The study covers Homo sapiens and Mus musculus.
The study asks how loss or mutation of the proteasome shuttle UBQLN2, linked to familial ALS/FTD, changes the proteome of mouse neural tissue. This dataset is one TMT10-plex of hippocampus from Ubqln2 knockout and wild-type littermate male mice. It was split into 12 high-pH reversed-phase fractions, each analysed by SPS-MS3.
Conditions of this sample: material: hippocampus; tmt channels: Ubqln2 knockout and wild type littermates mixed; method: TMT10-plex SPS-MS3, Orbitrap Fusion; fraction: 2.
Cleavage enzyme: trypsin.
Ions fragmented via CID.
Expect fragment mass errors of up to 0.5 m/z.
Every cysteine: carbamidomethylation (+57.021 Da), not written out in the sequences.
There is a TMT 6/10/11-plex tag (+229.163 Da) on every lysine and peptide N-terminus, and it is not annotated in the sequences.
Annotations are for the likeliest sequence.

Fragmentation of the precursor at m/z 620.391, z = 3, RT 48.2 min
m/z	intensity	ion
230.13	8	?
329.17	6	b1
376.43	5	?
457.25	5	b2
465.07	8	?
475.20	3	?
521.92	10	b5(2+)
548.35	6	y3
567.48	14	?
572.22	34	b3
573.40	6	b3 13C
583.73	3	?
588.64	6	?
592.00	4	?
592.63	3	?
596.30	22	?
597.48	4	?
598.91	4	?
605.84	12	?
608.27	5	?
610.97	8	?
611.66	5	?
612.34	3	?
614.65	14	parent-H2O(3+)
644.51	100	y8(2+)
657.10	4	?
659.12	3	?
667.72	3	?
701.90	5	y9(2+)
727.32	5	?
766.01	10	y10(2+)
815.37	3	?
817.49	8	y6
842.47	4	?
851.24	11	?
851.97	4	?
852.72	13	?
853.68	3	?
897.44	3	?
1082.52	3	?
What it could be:
#1 VQDKLPTATAK (prob. 99%)
Protein: A-type potassium channel modulatory protein DPP6 (Dpp6, Q9Z218) | Location: 788-798